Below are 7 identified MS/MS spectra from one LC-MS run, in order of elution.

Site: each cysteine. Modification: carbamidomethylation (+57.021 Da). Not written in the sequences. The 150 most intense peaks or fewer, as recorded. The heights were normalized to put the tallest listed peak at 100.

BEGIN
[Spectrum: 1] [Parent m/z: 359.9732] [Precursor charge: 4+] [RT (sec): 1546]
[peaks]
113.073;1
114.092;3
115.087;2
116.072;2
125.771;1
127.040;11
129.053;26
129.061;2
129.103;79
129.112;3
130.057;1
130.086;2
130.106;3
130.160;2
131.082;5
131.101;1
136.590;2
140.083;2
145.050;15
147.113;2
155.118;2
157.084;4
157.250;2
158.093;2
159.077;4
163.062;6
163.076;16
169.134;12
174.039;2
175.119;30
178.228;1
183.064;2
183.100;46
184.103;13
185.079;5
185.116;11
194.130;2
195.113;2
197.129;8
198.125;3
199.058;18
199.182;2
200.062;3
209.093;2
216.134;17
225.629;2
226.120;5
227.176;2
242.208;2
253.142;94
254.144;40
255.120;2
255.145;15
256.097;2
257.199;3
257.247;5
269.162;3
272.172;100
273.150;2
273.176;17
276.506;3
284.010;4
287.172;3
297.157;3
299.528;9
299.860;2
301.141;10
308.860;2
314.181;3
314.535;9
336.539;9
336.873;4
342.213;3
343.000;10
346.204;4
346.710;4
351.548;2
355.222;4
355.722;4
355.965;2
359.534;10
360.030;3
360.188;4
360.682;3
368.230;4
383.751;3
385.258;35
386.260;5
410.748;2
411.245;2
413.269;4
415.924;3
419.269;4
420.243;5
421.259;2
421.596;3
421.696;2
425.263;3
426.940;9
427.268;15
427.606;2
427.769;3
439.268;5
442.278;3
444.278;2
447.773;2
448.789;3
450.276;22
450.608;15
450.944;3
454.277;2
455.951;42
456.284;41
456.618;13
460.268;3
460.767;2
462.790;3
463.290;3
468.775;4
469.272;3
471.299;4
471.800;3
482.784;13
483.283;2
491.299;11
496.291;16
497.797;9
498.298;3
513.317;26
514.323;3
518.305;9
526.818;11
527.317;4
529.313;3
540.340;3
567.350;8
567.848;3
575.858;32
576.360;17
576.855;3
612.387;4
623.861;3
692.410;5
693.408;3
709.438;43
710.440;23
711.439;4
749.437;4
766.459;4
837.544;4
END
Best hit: ASKANKKPVQLPR
Reliability: 0.99
Annotated peaks:
175.119,y1
272.172,y2
136.590,y2^2
385.258,y3
513.317,y4
612.387,y5
709.438,y6
355.222,y6^2
419.269,y7^2
540.340,y9^2
575.858,y10^2
426.940,y11^3
455.951,y12^3
342.213,y12^4
159.077,b2
287.172,b3
462.790,b9^2
308.860,b9^3
526.818,b10^2
351.548,b10^3
421.596,b12^3
158.093,y1-17
368.230,y3-17
496.291,y4-17
692.410,y6-17
346.710,y6-17^2
567.350,y10-17^2
269.162,b3-18
454.277,b9-17^2
518.305,b10-17^2
131.082,a2
169.134,internal-PV-28
197.129,internal-PV
198.125,internal-SK-18
216.134,internal-SK
257.199,internal-KK
314.181,internal-KAN
442.278,internal-KANK
273.176,y2 13C
355.722,y6^2 13C
386.260,y3 13C
456.284,y12^3 13C
456.618,y12^3 13C2
463.290,b9^2 13C
514.323,y4 13C
527.317,b10^2 13C
567.848,y10-17^2 13C
576.360,y10^2 13C
693.408,y6-17 13C
710.440,y6 13C
711.439,y6 13C2

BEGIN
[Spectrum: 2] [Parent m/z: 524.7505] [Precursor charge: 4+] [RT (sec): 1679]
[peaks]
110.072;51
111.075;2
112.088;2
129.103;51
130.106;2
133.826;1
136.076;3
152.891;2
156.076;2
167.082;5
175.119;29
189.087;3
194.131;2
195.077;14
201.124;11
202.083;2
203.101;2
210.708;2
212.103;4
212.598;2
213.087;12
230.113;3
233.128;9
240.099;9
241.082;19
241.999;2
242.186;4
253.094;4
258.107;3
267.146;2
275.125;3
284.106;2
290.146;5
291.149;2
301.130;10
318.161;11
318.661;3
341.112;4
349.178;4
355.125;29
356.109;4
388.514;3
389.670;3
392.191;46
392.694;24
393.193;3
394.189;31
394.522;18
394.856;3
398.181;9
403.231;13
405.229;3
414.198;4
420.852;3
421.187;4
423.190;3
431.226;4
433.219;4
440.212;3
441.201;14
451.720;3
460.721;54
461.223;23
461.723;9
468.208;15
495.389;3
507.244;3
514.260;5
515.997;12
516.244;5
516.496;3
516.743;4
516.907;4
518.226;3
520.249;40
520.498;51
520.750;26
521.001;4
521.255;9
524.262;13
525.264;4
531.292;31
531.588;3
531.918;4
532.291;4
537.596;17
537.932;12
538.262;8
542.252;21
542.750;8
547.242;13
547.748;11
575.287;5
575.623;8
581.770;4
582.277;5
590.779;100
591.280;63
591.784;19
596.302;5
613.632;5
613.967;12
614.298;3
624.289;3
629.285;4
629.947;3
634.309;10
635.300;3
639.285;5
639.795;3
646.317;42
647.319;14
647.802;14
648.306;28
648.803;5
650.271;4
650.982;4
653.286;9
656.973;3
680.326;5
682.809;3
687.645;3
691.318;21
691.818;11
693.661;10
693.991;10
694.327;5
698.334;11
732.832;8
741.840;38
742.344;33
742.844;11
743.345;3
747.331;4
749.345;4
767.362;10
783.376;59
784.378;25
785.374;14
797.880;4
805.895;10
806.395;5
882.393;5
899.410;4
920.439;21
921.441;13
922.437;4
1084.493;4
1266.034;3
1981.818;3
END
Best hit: QEDIKTSNPYHHDQLDR
Reliability: 0.99
Annotated peaks:
175.119,y1
290.146,y2
403.231,y3
531.292,y4
646.317,y5
783.376,y6
392.191,y6^2
920.439,y7
460.721,y7^2
542.252,y8^2
590.779,y9^2
394.189,y9^3
647.802,y10^2
691.318,y11^2
741.840,y12^2
805.895,y13^2
537.596,y13^3
575.287,y14^3
613.632,y15^3
258.107,b2
507.244,b9^2
514.260,y4-17
629.285,y5-17
451.720,y7-18^2
581.770,y9-18^2
639.285,y10-17^2
682.809,y11-17^2
732.832,y12-18^2
240.099,b2-18
241.082,b2-17
355.125,b3-18
356.109,b3-17
468.208,b4-18
596.302,b5-18
698.334,b6-17
349.178,b6-18^2
899.410,b8-17
648.306,b11-18^2
230.113,a2
520.249,precursor-18^4
520.498,precursor-17^4
189.087,internal-TS
202.083,internal-SN
212.103,internal-NP
242.186,internal-IK
253.094,internal-HD
275.125,internal-HH
301.130,internal-YH
398.181,internal-PYH
431.226,internal-KTSN
650.271,internal-PYHHD
110.072,imm H
112.088,imm R-17
136.076,imm Y
111.075,imm H 13C
291.149,y2 13C
392.694,y6^2 13C
393.193,y6^2 13C2
394.522,y9^3 13C
394.856,y9^3 13C2
461.223,y7^2 13C
461.723,y7^2 13C2
520.750,precursor-17^4 13C
521.001,precursor-17^4 13C2
521.255,precursor-17^4 13C3
532.291,y4 13C
537.932,y13^3 13C
538.262,y13^3 13C2
542.750,y8^2 13C
575.623,y14^3 13C
582.277,y9-18^2 13C
591.280,y9^2 13C
591.784,y9^2 13C2
647.319,y5 13C
648.803,b11-18^2 13C
691.818,y11^2 13C
742.344,y12^2 13C
742.844,y12^2 13C2
743.345,y12^2 13C3
784.378,y6 13C
785.374,y6 13C2
806.395,y13^2 13C
921.441,y7 13C
922.437,y7 13C2

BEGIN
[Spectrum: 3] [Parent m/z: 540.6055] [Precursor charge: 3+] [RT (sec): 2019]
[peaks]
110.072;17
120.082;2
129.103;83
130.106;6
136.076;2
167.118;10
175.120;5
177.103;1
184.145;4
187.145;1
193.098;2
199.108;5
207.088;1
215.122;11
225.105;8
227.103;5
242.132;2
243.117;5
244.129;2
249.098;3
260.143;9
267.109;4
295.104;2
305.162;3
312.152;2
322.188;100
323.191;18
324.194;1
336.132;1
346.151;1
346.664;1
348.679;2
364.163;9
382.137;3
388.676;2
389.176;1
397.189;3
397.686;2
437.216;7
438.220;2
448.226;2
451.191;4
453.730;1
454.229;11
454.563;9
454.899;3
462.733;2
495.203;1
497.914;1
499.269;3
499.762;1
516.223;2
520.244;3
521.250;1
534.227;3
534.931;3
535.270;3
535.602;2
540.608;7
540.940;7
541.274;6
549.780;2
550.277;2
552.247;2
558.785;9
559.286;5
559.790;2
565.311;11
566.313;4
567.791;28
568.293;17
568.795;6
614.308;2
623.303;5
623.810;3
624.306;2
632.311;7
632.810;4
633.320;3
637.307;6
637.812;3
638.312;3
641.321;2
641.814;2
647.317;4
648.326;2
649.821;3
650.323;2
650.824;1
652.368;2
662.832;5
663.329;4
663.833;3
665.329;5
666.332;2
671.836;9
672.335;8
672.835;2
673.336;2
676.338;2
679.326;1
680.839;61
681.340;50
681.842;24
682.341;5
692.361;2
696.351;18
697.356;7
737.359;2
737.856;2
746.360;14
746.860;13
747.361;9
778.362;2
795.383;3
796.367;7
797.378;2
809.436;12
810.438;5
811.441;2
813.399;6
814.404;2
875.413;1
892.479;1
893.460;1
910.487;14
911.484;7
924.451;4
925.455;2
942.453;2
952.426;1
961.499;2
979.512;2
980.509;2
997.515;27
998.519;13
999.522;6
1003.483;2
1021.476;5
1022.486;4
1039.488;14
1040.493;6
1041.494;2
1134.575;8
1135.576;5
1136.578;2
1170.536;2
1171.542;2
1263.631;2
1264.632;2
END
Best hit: KMPEHSTLMKDFR
Reliability: 0.99
Annotated peaks:
175.120,y1
322.188,y2
437.216,y3
565.311,y4
696.351,y5
348.679,y5^2
809.436,y6
910.487,y7
997.515,y8
1134.575,y9
567.791,y9^2
632.311,y10^2
680.839,y11^2
454.229,y11^3
746.360,y12^2
260.143,b2
623.303,b5
312.152,b5^2
462.733,b8^2
649.821,b11^2
305.162,y2-17
679.326,y5-17
892.479,y7-18
893.460,y7-17
979.512,y8-18
558.785,y9-18^2
671.836,y11-18^2
737.359,y12-18^2
242.132,b2-18
243.117,b2-17
346.664,b6-18^2
397.189,b7-18^2
453.730,b8-18^2
534.931,precursor-17^3
540.608,precursor^3
199.108,internal-PE-28
227.103,internal-PE
244.129,internal-KD
249.098,internal-EH-18
267.109,internal-EH
346.151,internal-PEH-18
364.163,internal-PEH
451.191,internal-PEHS
495.203,internal-MPEH
552.247,internal-PEHST
665.329,internal-PEHSTL
110.072,imm H
120.082,imm F
323.191,y2 13C
324.194,y2 13C2
438.220,y3 13C
454.563,y11^3 13C
454.899,y11^3 13C2
535.270,precursor-17^3 13C
535.602,precursor-17^3 13C2
540.940,precursor^3 13C
541.274,precursor^3 13C2
559.286,y9-18^2 13C
559.790,y9-18^2 13C2
566.313,y4 13C
568.293,y9^2 13C
568.795,y9^2 13C2
624.306,b5 13C
632.810,y10^2 13C
650.323,b11^2 13C
650.824,b11^2 13C2
666.332,internal-PEHSTL 13C
672.335,y11-18^2 13C
672.835,y11-18^2 13C2
673.336,y11-18^2 13C3
681.340,y11^2 13C
681.842,y11^2 13C2
682.341,y11^2 13C3
697.356,y5 13C
737.856,y12-18^2 13C
746.860,y12^2 13C
747.361,y12^2 13C2
810.438,y6 13C
811.441,y6 13C2
911.484,y7 13C
980.509,y8-18 13C
998.519,y8 13C
999.522,y8 13C2
1135.576,y9 13C
1136.578,y9 13C2

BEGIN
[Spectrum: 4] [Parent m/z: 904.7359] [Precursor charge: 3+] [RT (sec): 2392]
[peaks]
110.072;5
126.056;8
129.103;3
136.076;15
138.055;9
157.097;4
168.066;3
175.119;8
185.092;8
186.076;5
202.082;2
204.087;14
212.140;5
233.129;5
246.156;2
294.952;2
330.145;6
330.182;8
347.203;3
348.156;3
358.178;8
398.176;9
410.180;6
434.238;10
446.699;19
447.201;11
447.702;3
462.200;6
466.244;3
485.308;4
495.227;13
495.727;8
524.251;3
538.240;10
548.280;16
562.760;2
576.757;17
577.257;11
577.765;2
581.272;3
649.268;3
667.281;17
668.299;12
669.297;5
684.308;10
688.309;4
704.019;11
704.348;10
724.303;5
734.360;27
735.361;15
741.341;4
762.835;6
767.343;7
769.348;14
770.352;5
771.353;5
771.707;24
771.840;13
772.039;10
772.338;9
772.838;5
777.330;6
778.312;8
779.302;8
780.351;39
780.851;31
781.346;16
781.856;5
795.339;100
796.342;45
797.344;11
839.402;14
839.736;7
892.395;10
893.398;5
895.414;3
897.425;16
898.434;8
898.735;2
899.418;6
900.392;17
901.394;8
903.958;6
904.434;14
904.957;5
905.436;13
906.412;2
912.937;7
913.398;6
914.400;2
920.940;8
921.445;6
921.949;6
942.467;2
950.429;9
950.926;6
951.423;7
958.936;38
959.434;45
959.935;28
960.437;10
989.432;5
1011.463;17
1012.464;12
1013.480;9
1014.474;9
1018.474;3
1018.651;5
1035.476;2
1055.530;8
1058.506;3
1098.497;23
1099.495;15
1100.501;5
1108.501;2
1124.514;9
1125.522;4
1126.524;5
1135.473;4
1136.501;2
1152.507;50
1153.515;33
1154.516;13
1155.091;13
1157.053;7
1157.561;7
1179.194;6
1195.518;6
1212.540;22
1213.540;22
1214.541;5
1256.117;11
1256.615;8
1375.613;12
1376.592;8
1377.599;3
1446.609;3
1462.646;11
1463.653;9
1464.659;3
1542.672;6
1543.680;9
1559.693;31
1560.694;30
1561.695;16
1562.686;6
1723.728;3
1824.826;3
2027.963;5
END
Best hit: AGGSHQEQPPYPSYNSNYWNSTAR picked at isotope +1
Reliability: 0.90
Annotated peaks:
175.119,y1
246.156,y2
347.203,y3
434.238,y4
548.280,y5
734.360,y6
897.425,y7
1011.463,y8
1098.497,y9
1212.540,y10
1375.613,y11
688.309,y11^2
1462.646,y12
1559.693,y13
780.351,y13^2
958.936,y16^2
410.180,b5
538.240,b6
667.281,b7
795.339,b8
398.176,b8^2
892.395,b9
446.699,b9^2
989.432,b10
495.227,b10^2
1152.507,b11
576.757,b11^2
330.182,y3-17
1195.518,y10-17
1542.672,y13-17
771.353,y13-18^2
771.840,y13-17^2
950.429,y16-17^2
649.268,b7-18
777.330,b8-18
778.312,b8-17
1135.473,b11-17
767.343,a8
1124.514,a11
898.735,precursor-17^3
157.097,internal-PS-28
185.092,internal-PS
202.082,internal-NS
330.145,internal-YPS-18
348.156,internal-YPS
358.178,internal-PPY
462.200,internal-PSYN
110.072,imm H
136.076,imm Y
447.201,b9^2 13C
447.702,b9^2 13C2
495.727,b10^2 13C
577.257,b11^2 13C
735.361,y6 13C
772.338,y13-17^2 13C
772.838,y13-17^2 13C2
780.851,y13^2 13C
781.346,y13^2 13C2
796.342,b8 13C
797.344,b8 13C2
893.398,b9 13C
898.434,y7 13C
950.926,y16-17^2 13C
951.423,y16-17^2 13C2
959.434,y16^2 13C
959.935,y16^2 13C2
960.437,y16^2 13C3
1012.464,y8 13C
1099.495,y9 13C
1100.501,y9 13C2
1125.522,a11 13C
1126.524,a11 13C2
1153.515,b11 13C
1154.516,b11 13C2
1213.540,y10 13C
1214.541,y10 13C2
1463.653,y12 13C
1464.659,y12 13C2
1543.680,y13-17 13C
1560.694,y13 13C
1561.695,y13 13C2
1562.686,y13 13C3

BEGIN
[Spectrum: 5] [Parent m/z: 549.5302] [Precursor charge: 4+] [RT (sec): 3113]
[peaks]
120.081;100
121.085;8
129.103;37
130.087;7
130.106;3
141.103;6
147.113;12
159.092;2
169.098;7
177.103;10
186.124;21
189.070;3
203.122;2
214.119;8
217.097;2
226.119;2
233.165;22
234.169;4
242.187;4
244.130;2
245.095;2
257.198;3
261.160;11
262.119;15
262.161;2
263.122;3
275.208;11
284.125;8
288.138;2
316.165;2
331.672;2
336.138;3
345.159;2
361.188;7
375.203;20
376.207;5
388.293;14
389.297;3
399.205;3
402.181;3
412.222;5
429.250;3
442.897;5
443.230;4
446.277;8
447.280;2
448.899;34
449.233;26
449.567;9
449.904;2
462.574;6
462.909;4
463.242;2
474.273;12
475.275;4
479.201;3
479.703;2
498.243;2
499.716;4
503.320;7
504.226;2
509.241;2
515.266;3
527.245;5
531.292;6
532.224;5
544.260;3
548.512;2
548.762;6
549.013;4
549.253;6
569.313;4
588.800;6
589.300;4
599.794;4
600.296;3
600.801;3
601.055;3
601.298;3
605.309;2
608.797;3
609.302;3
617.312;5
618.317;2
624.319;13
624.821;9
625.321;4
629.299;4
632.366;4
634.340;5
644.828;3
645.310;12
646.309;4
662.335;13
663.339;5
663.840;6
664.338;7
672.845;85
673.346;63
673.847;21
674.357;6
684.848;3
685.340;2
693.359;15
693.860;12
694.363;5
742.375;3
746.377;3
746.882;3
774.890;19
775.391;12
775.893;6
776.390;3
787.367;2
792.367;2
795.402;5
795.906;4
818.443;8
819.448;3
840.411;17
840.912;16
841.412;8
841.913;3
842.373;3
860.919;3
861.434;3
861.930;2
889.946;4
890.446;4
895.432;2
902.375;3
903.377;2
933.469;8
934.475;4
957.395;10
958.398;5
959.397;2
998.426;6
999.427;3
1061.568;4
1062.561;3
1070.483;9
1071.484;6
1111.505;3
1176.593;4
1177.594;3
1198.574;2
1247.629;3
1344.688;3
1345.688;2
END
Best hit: (+42.01)-IFNVMGFPADKDWEDIKK
Reliability: 0.90
Annotated peaks:
147.113,y1
275.208,y2
388.293,y3
503.320,y4
632.366,y5
818.443,y6
933.469,y7
1061.568,y8
531.292,y8^2
1176.593,y9
588.800,y9^2
1247.629,y10
624.319,y10^2
1344.688,y11
672.845,y11^2
448.899,y11^3
746.377,y12^2
774.890,y13^2
840.411,y14^2
889.946,y15^2
129.103,y1-18
130.087,y1-17
257.198,y2-18
663.840,y11-18^2
664.338,y11-17^2
399.205,b3-18
141.103,internal-PA-28
169.098,internal-PA
186.124,internal-NV-28
189.070,internal-MG
214.119,internal-NV
242.187,internal-IK
244.130,internal-DK
262.119,internal-FN
284.125,internal-PAD
288.138,internal-VMG
316.165,internal-FPA
336.138,internal-MGF
345.159,internal-NVM
361.188,internal-FNV
402.181,internal-NVMG
412.222,internal-PADK
527.245,internal-PADKD
120.081,imm F
159.092,imm W
121.085,imm F 13C
130.106,y1-18 13C
263.122,internal-FN 13C
389.297,y3 13C
449.233,y11^3 13C
449.567,y11^3 13C2
449.904,y11^3 13C3
589.300,y9^2 13C
624.821,y10^2 13C
625.321,y10^2 13C2
673.346,y11^2 13C
673.847,y11^2 13C2
746.882,y12^2 13C
775.391,y13^2 13C
775.893,y13^2 13C2
776.390,y13^2 13C3
819.448,y6 13C
840.912,y14^2 13C
841.412,y14^2 13C2
841.913,y14^2 13C3
890.446,y15^2 13C
934.475,y7 13C
1177.594,y9 13C
1345.688,y11 13C

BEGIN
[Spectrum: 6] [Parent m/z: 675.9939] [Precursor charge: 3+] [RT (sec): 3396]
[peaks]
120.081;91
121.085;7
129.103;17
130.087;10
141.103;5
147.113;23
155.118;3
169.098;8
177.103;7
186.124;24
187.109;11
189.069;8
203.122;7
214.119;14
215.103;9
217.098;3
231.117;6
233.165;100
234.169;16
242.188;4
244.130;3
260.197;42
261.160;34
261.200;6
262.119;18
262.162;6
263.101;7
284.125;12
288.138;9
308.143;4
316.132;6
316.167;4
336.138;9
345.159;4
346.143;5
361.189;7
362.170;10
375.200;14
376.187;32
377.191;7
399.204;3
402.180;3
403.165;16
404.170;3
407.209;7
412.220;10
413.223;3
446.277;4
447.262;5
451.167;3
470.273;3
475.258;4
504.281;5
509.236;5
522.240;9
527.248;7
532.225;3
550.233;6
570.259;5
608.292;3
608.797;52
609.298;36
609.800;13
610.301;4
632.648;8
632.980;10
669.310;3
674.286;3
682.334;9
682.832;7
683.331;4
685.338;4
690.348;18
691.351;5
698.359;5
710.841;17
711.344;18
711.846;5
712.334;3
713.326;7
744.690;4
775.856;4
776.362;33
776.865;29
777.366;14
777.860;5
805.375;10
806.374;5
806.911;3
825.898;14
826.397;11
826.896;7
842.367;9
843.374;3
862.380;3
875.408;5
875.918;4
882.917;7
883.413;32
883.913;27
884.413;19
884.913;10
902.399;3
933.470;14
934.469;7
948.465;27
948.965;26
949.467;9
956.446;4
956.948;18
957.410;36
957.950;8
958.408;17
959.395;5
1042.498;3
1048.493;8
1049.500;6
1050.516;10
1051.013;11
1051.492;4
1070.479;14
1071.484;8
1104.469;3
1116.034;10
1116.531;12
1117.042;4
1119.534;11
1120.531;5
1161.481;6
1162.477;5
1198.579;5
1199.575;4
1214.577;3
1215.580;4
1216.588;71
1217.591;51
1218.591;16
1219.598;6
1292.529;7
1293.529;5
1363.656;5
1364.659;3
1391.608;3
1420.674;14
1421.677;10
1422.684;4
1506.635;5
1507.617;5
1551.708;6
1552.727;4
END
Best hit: IFN(+0.98)VMGFPADKDWEDIK
Reliability: 0.99
Annotated peaks:
147.113,y1
260.197,y2
690.348,y5
805.375,y6
933.470,y7
1048.493,y8
1119.534,y9
1216.588,y10
608.797,y10^2
1363.656,y11
682.334,y11^2
1420.674,y12
710.841,y12^2
1551.708,y13
776.362,y13^2
825.898,y14^2
883.413,y15^2
956.948,y16^2
261.160,b2
376.187,b3
475.258,b4
129.103,y1-18
130.087,y1-17
242.188,y2-18
1198.579,y10-18
233.165,a2
447.262,a4
141.103,internal-PA-28
169.098,internal-PA
187.109,internal-N(+0.98)V-28
189.069,internal-MG
203.122,internal-VM-28
215.103,internal-N(+0.98)V
231.117,internal-VM
244.130,internal-DK
263.101,internal-FN(+0.98)
284.125,internal-PAD
288.138,internal-VMG
316.132,internal-WE
316.167,internal-FPA
336.138,internal-MGF
346.143,internal-N(+0.98)VM
362.170,internal-FN(+0.98)V
403.165,internal-N(+0.98)VMG
412.220,internal-PADK
527.248,internal-PADKD
713.326,internal-PADKDW
120.081,imm F
121.085,imm F 13C
234.169,a2 13C
261.200,y2 13C
262.162,b2 13C
377.191,b3 13C
404.170,internal-N(+0.98)VMG 13C
413.223,internal-PADK 13C
609.298,y10^2 13C
609.800,y10^2 13C2
610.301,y10^2 13C3
682.832,y11^2 13C
683.331,y11^2 13C2
691.351,y5 13C
711.344,y12^2 13C
711.846,y12^2 13C2
776.865,y13^2 13C
777.366,y13^2 13C2
777.860,y13^2 13C3
806.374,y6 13C
826.397,y14^2 13C
826.896,y14^2 13C2
883.913,y15^2 13C
884.413,y15^2 13C2
884.913,y15^2 13C3
934.469,y7 13C
1049.500,y8 13C
1120.531,y9 13C
1199.575,y10-18 13C
1217.591,y10 13C
1218.591,y10 13C2
1219.598,y10 13C3
1364.659,y11 13C
1421.677,y12 13C
1422.684,y12 13C2

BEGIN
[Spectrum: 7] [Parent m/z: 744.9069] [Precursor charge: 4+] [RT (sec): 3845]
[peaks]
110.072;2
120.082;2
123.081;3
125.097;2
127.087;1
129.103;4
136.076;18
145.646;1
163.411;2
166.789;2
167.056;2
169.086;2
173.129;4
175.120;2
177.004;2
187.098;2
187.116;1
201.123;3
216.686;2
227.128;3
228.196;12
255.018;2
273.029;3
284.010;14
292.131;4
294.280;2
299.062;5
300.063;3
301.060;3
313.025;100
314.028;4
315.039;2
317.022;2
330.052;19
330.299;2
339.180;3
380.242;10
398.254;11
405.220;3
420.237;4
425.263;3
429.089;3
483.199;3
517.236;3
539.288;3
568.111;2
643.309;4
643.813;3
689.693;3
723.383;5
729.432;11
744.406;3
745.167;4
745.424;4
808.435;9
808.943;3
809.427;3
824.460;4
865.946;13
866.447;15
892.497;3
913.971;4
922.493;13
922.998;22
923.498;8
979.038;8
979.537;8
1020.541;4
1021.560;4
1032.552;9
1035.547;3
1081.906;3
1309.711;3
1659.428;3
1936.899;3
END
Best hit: GMVKSLLYQILDGIHYLHANWVLHR
Reliability: 0.90
Annotated peaks:
175.120,y1
425.263,y3
824.460,y6
1032.552,y8
723.383,y11^2
808.435,y13^2
539.288,y13^3
865.946,y14^2
922.493,y15^2
979.038,y16^2
729.432,b7
892.497,b8
913.971,y15-17^2
110.072,imm H
136.076,imm Y
808.943,y13^2 13C
866.447,y14^2 13C
922.998,y15^2 13C
923.498,y15^2 13C2
979.537,y16^2 13C

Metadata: Species of origin: Homo sapiens. Peptides were produced with trypsin as the protease. Peptides were fragmented with HCD.